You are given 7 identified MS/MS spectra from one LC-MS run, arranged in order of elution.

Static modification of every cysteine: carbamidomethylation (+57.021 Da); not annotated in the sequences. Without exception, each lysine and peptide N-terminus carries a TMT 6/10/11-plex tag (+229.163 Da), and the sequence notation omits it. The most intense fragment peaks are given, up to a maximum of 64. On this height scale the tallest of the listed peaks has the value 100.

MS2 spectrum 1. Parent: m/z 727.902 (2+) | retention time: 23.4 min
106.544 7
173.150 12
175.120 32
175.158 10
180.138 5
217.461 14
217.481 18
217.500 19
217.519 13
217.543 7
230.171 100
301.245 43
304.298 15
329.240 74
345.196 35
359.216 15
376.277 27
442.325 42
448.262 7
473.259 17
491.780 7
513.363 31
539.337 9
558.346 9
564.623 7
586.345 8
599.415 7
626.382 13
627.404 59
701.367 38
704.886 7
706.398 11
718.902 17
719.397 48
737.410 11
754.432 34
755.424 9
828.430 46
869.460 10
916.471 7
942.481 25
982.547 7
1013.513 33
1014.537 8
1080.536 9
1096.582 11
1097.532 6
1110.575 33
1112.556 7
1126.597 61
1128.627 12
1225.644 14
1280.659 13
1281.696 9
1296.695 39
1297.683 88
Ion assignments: 376.277 y1 +K; 539.337 y2 +Y; 626.382 y3 +S; 754.432 y4 +Q; 869.460 y5 +D; 982.547 y6 +I; 491.780 y6(2+); 1096.582 y7 +N; 359.216 b1 +E; 473.259 b2 +N; 586.345 b3 +I; 701.367 b4 +D; 916.471 b6 +QS; 737.410 y4-17; 558.346 a3; 718.902 p-18(2+); 719.397 p-17(2+); 230.171 intact tag
Ranking:
1) ENIDQSYK, 0.99
Looks chimeric with: VLANPGNSQVAR (2+), giving 175.120 y1; 442.325 b2; 513.363 b3; 627.404 b4; 942.481 y9; 1013.513 y10; 1126.597 y11

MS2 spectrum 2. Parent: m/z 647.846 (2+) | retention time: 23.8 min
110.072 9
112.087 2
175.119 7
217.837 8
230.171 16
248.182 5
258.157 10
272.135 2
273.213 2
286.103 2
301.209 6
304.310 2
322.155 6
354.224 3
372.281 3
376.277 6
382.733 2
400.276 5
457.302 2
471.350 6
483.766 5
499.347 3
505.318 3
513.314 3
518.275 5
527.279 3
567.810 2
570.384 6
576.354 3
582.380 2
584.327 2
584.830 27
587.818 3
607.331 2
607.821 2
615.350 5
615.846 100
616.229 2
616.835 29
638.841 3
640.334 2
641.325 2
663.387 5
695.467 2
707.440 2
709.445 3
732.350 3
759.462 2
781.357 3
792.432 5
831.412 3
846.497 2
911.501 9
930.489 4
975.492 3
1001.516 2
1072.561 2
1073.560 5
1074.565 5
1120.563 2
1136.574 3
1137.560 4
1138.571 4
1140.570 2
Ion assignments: 175.119 y1 +R; 301.209 b1 +A; 400.276 b2 +V; 499.347 b3 +V; 759.462 b5 +M(ox)I; 846.497 b6 +S; 1120.563 b8 +CN; 272.135 y2-17; 732.350 y6-64; 831.412 y7-64; 930.489 y8-64; 582.380 b4-64; 695.467 b5-64; 273.213 a1; 372.281 a2; 471.350 a3; 615.846 p-64(2+); 638.841 p-18(2+); 112.087 immonium R-17; 230.171 intact tag
Ranking:
1) AVVM(ox)ISCNR, 0.90

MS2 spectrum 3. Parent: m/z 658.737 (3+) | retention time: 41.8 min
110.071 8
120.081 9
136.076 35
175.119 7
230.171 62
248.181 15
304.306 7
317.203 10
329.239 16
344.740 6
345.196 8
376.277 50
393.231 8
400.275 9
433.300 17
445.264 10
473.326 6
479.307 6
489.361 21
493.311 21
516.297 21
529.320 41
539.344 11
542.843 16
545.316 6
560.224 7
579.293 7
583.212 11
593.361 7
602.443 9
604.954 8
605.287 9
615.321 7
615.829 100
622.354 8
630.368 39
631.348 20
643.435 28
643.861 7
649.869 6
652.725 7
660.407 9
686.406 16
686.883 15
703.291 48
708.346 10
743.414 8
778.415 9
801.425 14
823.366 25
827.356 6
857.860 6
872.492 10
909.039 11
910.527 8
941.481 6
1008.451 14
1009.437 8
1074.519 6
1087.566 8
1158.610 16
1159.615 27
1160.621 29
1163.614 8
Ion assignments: 376.277 y1 +K; 489.361 y2 +L; 602.443 y3 +I; 643.861 y9(2+); 344.740 b2(2+) +KT; 622.354 b7(2+); 686.883 b8(2+) +E; 743.414 b9(2+) +I; 652.725 p-18(3+); 230.171 intact tag
Ranking:
1) KTPPTMEEILK, 0.90

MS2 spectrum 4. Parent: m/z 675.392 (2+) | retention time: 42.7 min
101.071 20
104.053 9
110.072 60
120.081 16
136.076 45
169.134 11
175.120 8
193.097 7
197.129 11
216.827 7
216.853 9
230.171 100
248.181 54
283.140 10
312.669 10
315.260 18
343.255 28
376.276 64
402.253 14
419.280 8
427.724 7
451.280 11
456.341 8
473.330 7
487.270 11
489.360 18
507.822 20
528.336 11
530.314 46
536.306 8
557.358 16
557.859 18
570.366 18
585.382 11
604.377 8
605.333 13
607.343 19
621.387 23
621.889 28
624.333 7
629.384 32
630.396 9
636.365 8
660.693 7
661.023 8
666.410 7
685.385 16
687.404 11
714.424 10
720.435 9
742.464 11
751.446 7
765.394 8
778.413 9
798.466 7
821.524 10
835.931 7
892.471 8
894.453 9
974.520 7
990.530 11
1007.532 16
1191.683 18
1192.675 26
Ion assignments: 376.276 y1 +K; 636.365 y3 +ME; 765.394 y4 +E; 894.453 y5 +E; 1007.532 y6 +L; 343.255 b1 +I; 456.341 b2 +L; 585.382 b3 +E; 714.424 b4 +E; 974.520 b6 +ME; 315.260 a1; 104.053 immonium M; 230.171 intact tag
Ranking:
1) ILEEMEK, 0.85
2) LLEEMEK, 0.10

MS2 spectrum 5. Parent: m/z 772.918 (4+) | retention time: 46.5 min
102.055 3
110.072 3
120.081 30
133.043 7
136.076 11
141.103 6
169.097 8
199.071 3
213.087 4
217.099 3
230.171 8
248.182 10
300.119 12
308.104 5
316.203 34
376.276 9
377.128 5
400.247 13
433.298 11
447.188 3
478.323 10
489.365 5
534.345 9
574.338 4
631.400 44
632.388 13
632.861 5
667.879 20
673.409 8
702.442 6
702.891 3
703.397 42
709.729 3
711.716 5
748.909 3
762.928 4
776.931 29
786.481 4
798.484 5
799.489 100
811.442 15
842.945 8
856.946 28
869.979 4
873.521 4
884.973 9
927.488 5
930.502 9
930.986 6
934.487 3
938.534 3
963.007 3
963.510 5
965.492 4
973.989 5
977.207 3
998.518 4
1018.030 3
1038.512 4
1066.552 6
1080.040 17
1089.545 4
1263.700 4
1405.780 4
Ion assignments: 376.276 y1 +K; 489.365 y2 +I; 748.909 y10(2+); 869.979 y12(2+) +EI; 927.488 y13(2+) +D; 963.007 y14(2+) +A; 998.518 y15(2+) +A; 1080.040 y16(2+) +Y; 574.338 b4; 673.409 b5 +V; 786.481 b6 +L; 873.521 b7 +S; 102.055 immonium E; 110.072 immonium H; 133.043 immonium C(cam); 136.076 immonium Y; 230.171 intact tag; 963.510 y14(2+) 13C
Ranking:
1) GSVTVLSGYAADEITHCIRPQDIK, 0.90

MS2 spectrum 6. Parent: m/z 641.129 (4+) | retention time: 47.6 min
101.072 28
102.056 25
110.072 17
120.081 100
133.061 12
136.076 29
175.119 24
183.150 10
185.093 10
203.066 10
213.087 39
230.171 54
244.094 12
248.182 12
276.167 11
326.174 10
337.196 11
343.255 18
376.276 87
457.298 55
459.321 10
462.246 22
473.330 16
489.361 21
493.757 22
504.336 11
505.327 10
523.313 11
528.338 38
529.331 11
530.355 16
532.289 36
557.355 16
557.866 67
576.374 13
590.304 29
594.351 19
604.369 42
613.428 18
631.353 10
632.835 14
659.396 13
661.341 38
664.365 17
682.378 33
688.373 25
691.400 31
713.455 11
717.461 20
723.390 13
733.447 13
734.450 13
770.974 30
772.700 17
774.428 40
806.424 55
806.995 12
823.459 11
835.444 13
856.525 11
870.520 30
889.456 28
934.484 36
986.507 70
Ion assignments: 376.276 y1 +K; 523.313 y2 +M(ox); 594.351 y3 +A; 723.390 y4 +E; 343.255 b1 +L; 557.866 b6(2+); 713.455 b9(2+) +PLT; 770.974 b10(2+) +D; 870.520 b12(2+) +AQ; 530.355 y3-64; 659.396 y4-64; 101.072 immonium Q; 102.056 immonium E; 230.171 intact tag
Ranking:
1) LSDVLKPLTDAQVEAM(ox)K, 0.99
Looks chimeric with: LNFSDQPDLAQWTR (3+), giving 175.119 y1; 276.167 y2; 457.298 b2; 462.246 y3; 590.304 y4; 604.369 b3; 661.341 y5; 691.400 b4; 774.428 y6; 806.424 b5; 889.456 y7; 934.484 b6; 986.507 y8

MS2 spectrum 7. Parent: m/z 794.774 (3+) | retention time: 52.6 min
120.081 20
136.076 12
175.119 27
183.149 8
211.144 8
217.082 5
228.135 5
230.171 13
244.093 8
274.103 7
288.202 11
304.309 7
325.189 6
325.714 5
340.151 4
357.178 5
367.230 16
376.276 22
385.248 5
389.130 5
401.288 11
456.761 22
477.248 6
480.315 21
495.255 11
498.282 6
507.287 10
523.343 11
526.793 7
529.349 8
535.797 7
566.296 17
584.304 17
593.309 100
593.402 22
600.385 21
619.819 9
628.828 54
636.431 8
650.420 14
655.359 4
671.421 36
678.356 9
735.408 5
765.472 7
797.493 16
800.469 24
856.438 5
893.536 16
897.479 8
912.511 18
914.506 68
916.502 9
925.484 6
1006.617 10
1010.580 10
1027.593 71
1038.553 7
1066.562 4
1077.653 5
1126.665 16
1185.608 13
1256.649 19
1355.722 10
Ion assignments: 175.119 y1 +R; 288.202 y2 +L; 401.288 y3 +I; 529.349 y4 +Q; 600.385 y5 +A; 671.421 y6 +A; 800.469 y7 +E; 914.506 y8 +N; 1027.593 y9 +L; 1126.665 y10 +V; 367.230 b1 +H; 480.315 b2 +I; 593.402 b3 +L; 650.420 b4 +G; 325.714 b4(2+); 797.493 b5 +F; 912.511 b6 +D; 456.761 b6(2+); 507.287 b7(2+) +T; 535.797 b8(2+) +G; 1185.608 b9 +D; 593.309 b9(2+); 1256.649 b10 +A; 628.828 b10(2+); 1355.722 b11 +V; 678.356 b11(2+); 856.438 b14(2+) +LNE; 897.479 y8-17; 1010.580 y9-17; 498.282 b7-18(2+); 526.793 b8-18(2+); 584.304 b9-18(2+); 619.819 b10-18(2+); 217.082 int(DT); 228.135 int(LN); 244.093 int(NE); 274.103 int(DTG); 357.178 int(LNE); 389.130 int(DTGD); 120.081 immonium F; 230.171 intact tag
Ranking:
1) HILGFDTGDAVLNEAAQILR, 0.99

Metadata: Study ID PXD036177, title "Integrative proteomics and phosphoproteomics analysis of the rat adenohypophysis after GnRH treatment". The analysed material came from Rattus norvegicus. Recorded for this sample: material: adenohypophysis; multiplexed conditions: negative control and GnRH (gonadorelin) treated. The protein sample was treated with trypsin for digestion. Recorded with HCD fragmentation (instrument: Q Exactive HF).